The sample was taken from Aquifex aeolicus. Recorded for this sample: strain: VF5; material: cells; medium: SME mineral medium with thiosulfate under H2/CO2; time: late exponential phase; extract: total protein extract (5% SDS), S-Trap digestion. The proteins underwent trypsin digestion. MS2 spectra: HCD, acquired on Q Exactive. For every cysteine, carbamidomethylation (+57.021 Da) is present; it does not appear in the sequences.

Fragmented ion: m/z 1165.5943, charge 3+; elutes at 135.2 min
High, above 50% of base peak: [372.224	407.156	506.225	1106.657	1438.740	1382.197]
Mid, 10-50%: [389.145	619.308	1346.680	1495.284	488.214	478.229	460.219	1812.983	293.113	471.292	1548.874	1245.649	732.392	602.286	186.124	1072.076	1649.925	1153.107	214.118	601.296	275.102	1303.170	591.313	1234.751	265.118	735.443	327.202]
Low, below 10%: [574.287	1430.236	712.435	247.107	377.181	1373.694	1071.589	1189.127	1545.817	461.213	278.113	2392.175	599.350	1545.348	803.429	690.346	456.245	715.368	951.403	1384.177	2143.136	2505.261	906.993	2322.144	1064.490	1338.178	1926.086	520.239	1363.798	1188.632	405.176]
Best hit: EYNVIIASDNAYSEIYTGQEKPPSILQVPGAK
How sure: 99%
Not ruled out: nothing close
Modified residues: none | Chemical formula: C157H244N38O52 | Theoretical neutral mass: 3493.7617 Da | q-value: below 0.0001 | Source protein: LL-diaminopimelate aminotransferase (dapL, O66630) | Protein positions: 197-228 | Taxon: Aquifex aeolicus | Observed mass: 3493.761 Da | Stretches of unproven order: E1-Y2, Y12-I15, G18-Q19, P22-I25, P29-K32
Ion assignments: y4 = 372.224; b3 = 407.156; b4 = 506.225; y11 = 1106.657; y27^2 = 1438.740; y26^2 = 1382.197; b3-H2O = 389.145; b5 = 619.308; y25^2 = 1346.680; y28^2 = 1495.284; b4-H2O = 488.214; a4 = 478.229; y17 = 1812.983; b2 = 293.113; y5 = 471.292; y15 = 1548.874; y23^2 = 1245.649; b6 = 732.392; b5-NH3 = 602.286; internal-NV-CO = 186.124; y16 = 1649.925; y21^2 = 1153.107; internal-NV = 214.118; b5-H2O = 601.296; b2-H2O = 275.102; y24^2 = 1303.170; a5 = 591.313; y12 = 1234.751; a2 = 265.118; internal-NVI = 327.202; y27-NH3^2 = 1430.236; y7 = 712.435; internal-YNV = 377.181; y26-NH3^2 = 1373.694; y22^2 M+1 = 1189.127; internal-YN = 278.113; y6 = 599.350; b7 = 803.429; b6-NH3 = 715.368; y17^2 = 906.993; y13 = 1363.798; y22^2 = 1188.632